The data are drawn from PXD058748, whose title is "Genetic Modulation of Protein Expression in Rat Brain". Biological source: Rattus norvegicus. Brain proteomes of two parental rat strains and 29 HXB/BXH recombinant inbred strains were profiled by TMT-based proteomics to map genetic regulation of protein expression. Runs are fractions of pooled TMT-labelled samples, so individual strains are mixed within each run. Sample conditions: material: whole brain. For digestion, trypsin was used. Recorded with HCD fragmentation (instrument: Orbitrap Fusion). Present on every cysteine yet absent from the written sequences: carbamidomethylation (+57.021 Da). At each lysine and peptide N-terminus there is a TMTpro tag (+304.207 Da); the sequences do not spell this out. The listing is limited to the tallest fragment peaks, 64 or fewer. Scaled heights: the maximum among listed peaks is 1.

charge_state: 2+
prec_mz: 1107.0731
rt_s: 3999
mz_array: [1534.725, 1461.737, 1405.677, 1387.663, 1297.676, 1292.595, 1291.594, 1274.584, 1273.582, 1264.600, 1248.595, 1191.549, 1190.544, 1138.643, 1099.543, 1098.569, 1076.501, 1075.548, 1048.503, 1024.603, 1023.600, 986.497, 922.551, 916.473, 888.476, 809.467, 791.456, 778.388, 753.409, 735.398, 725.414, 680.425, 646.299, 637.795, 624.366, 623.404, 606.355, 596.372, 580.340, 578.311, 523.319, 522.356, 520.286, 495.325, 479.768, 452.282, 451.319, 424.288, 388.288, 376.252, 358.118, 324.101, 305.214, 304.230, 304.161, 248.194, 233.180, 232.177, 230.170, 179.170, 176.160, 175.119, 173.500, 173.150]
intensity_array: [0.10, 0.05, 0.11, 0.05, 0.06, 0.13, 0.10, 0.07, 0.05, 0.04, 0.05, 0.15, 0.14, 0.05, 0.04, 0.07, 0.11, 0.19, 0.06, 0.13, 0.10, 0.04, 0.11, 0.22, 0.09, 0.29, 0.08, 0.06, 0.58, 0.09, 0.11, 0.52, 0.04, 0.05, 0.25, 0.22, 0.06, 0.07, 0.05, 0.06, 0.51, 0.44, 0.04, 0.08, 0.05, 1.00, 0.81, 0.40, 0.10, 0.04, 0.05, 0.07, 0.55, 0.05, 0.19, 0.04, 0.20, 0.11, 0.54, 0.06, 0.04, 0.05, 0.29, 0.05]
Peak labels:
m/z 451.319: y1 +K
m/z 522.356: y2 +A
m/z 623.404: y3 +T
m/z 680.425: y4 +G
m/z 809.467: y5 +E
m/z 922.551: y6 +I
m/z 1023.600: y7 +T
m/z 1297.676: y9 +CN
m/z 452.282: b1 +F
m/z 523.319: b2 +A
m/z 624.366: b3 +T
m/z 753.409: b4 +E
m/z 916.473: b5 +Y
m/z 1076.501: b6 +C
m/z 1190.544: b7 +N
m/z 1291.594: b8 +T
m/z 791.456: y5-H2O
m/z 606.355: b3-H2O
m/z 735.398: b4-H2O
m/z 1273.582: b8-H2O
m/z 1387.663: b9-NH3
m/z 424.288: a1
m/z 495.325: a2
m/z 596.372: a3
m/z 725.414: a4
m/z 888.476: a5
m/z 1048.503: a6
m/z 324.101: int YC
m/z 305.214: whole tag
m/z 1024.603: y7 M+1
m/z 1191.549: b7 M+1
m/z 1274.584: b8-H2O M+1
m/z 1292.595: b8 M+1
ID: FATEYCNTIEGTAK 0.99
Molecular formula: C85[13C]14H155N19[15N]4O31S | Theoretical neutral mass: 2212.1331 Da | Intensity explained: 73% | Source protein: Dynamin-1-like protein (Dnm1l, O35303) | Location: 353-366 | Organism: Rattus norvegicus | Neutral mass: 2212.132 Da